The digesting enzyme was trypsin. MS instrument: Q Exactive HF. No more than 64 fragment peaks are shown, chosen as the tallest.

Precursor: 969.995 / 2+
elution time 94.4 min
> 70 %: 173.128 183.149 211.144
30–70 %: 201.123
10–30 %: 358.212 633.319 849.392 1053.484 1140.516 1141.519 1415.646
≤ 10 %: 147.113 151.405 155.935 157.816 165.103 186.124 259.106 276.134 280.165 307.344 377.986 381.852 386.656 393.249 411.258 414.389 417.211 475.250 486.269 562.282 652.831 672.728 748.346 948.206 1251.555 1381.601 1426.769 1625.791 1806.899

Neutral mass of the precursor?
1937.975 Da, calculated as (m/z − 1.00728) × 2.

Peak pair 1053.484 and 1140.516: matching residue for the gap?
Gap: 87.032 | Match: serine (S) | Residue mass: 87.032

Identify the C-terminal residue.
Lysine [K].

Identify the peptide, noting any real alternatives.
SILPIFQSGFTDASDNVK [0.99]

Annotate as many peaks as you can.
147.113 → y_1
475.250 → y_4
562.282 → y_5
633.319 → y_6
748.346 → y_7
849.392 → y_8
1053.484 → y_10
1140.516 → y_11
1415.646 → y_13
1625.791 → y_15
201.123 → b_2
411.258 → b_4
1251.555 → y_12-NH3
393.249 → b_4-H2O
173.128 → a_2
183.149 → internal LP-CO
211.144 → internal LP
276.134 → internal FQ
358.212 → internal PIF
486.269 → internal PIFQ
1141.519 → y_11+i

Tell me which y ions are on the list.
y1, y4, y5, y6, y7, y8, y10, y11, y13 and y15.

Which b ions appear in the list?
b2 and b4.

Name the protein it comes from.
Importin subunit beta-3 (PSE1, P32337), residues 177 to 194.